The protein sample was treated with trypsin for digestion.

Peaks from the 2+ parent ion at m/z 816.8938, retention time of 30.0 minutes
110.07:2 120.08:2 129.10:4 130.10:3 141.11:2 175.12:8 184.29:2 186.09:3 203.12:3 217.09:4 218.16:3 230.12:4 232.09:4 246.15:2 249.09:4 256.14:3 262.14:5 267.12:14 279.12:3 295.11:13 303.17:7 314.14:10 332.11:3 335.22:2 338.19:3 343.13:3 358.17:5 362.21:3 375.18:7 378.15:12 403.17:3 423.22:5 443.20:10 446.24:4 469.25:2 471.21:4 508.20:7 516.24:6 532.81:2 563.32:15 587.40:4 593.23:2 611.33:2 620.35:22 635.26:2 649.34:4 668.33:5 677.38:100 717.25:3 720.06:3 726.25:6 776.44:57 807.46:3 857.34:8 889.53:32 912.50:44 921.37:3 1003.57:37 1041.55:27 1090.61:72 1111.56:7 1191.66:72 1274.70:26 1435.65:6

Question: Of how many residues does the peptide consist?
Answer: The peptide has 14 residues.

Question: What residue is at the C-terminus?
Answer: R = arginine.

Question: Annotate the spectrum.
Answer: y1 +R at 175.12; y2 +Q at 303.17; y4 +FL at 563.32; y5 +G at 620.35; y6 +G at 677.38; y7 +V at 776.44; y8 +L at 889.53; y9 +N at 1003.57; y10 +S at 1090.61; y11 +T at 1191.66; b2 +M[+15.9949]F at 295.11; b7 at 857.34; b3-CH4SO at 378.15; b6-H2O at 726.25; a2 at 267.12; M[+15.9949]T internal at 249.09; GFLQ internal at 446.24; immonium F at 120.08

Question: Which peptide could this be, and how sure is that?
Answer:
- M[+15.9949]FM[+15.9949]TSNLVGGFLQR | 99%

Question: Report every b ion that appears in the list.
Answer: b2 and b7.

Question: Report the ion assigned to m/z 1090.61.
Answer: That's y10 at m/z 1090.61, in other words the last 10 residues (SNLVGGFLQR), charge 1+.

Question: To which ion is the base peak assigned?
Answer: That's y6 at m/z 677.38, in other words the last 6 residues (GGFLQR), charge 1+.

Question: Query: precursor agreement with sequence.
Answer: Calculation gives m/z 816.8973, hence an error of -4.2 ppm.